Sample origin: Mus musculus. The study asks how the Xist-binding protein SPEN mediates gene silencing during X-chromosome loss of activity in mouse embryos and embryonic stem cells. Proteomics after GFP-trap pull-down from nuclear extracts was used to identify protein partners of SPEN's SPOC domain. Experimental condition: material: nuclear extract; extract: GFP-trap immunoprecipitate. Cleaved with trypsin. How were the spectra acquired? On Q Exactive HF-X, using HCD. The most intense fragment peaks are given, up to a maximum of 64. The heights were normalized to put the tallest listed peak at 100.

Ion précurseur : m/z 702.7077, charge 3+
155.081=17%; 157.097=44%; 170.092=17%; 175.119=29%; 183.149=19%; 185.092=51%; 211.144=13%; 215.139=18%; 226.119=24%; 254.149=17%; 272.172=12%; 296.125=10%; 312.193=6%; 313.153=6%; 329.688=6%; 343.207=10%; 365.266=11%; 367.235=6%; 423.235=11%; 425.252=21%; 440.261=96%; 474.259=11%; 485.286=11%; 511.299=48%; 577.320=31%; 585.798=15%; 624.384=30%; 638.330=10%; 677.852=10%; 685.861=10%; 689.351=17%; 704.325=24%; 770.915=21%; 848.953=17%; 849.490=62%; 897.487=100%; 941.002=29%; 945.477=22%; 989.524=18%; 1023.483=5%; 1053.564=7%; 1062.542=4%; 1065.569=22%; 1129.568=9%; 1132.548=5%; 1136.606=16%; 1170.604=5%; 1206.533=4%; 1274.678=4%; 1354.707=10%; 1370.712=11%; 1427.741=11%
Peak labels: 155.081 = int. PG, 157.097 = int. GV, 175.119 = y1, 185.092 = int. PS, 226.119 = b3, 254.149 = int. PGV, 313.153 = b4, 343.207 = y3, 367.235 = int. PGVL, 423.235 = y4-NH3, 425.252 = y8++, 440.261 = y4, 511.299 = y5, 624.384 = y6, 685.861 = y13++, 770.915 = y15++, 848.953 = y17++, 849.490 = y8, 897.487 = y18++, 941.002 = y19++, 989.524 = y20++, 1053.564 = precursor++, 1065.569 = y10, 1136.606 = y11, 1370.712 = y13, 1427.741 = y14
Possible peptides:
- GAPSPGVLGPHASEPQLAPPAR	99%
Modified residues: none; Calculated mass: 2105.1018 Da; Explained intensity: 70%; Cleavages seen: 15 of 21; Measured neutral mass: 2105.101 Da